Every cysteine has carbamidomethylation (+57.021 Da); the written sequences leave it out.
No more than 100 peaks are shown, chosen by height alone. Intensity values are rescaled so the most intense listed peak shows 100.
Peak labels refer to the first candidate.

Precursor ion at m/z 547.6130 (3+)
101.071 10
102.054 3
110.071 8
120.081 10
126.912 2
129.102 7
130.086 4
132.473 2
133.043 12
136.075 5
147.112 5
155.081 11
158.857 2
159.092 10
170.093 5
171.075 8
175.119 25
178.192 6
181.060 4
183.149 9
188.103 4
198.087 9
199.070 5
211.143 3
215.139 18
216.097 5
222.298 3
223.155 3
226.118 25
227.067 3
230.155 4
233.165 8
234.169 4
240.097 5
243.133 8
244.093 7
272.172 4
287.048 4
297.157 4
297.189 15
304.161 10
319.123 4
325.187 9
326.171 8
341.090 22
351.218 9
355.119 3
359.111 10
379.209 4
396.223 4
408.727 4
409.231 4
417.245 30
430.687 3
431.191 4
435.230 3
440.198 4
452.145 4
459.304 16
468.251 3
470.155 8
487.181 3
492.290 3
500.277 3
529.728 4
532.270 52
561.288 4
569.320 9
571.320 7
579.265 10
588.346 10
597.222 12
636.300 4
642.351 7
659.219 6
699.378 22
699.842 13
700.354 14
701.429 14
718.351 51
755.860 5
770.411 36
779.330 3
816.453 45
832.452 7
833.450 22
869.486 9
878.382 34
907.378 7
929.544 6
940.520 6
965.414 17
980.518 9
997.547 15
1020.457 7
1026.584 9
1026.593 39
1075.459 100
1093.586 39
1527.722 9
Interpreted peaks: {"175.119": "y1 +R", "459.304": "y4 +GVK", "230.155": "y4++", "588.346": "y5 +E", "701.429": "y6 +L", "351.218": "y6++", "816.453": "y7 +D", "408.727": "y7++", "929.544": "y8 +L", "1026.593": "y9 +P", "699.378": "y12++ +DQQ", "244.093": "b2 +QD", "487.181": "b4 +DQ", "571.320": "y5-NH3", "569.320": "y10-NH3++", "227.067": "b2-NH3", "470.155": "b4-NH3", "597.222": "b5-H2O", "101.071": "a1", "216.097": "a2", "326.171": "PLD internal", "102.054": "imm(E)", "409.231": "y7++ M+1"}
Ranking:
1. QDDQQPLDLEGVKR: secure, 99%
Chemical formula: C68H113N21O26; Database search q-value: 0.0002; Neutral mass: 1639.817 Da; Order not shown by the fragments: Q1-D2, D3-Q4, G11-K13
Probable second peptide in the scan: QSCWDLER, charge 2, m/z 547.24; its peaks: y2 304.161, y3 417.245, y4 532.270, y5 718.351, y6 878.382, y7 965.414

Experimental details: Deep-scale proteomes of cell line models used in SARS-CoV-2 research (Calu-3, Caco-2, ACE2-transfected A549, Vero E6) and proteome changes upon viral infection of Vero E6 cells, reanalysed here. Proteolysis: trypsin. These spectra were measured on Orbitrap Fusion Lumos.